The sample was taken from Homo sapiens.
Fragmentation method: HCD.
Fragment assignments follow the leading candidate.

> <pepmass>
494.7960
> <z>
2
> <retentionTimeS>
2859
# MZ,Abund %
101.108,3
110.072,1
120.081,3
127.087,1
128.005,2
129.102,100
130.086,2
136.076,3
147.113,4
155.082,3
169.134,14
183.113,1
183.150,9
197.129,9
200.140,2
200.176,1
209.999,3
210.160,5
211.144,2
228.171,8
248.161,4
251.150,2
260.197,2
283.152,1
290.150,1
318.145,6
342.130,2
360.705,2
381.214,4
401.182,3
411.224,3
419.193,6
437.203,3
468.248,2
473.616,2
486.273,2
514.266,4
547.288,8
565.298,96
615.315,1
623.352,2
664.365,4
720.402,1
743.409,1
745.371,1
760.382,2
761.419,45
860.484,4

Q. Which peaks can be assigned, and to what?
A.
129.102 → y1-H2O
565.298 → y5
761.419 → y7
169.134 → VP-CO internal
197.129 → VP internal
228.171 → b2
547.288 → y5-H2O
318.145 → PGY internal
419.193 → PGYT internal
210.160 → b2-H2O
147.113 → y1
664.365 → y6
381.214 → y7^2
860.484 → y8
248.161 → y2
514.266 → PVPGY internal
155.082 → PG internal
136.076 → Imm-Y
411.224 → y3
101.108 → a1
468.248 → y4
130.086 → y1-NH3
211.144 → b2-NH3
200.176 → a2
283.152 → y5^2
743.409 → y7-H2O
615.315 → PVPGYT internal
127.087 → PG-CO internal

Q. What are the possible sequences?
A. KVPVPGYTK - high

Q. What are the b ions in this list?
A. b2.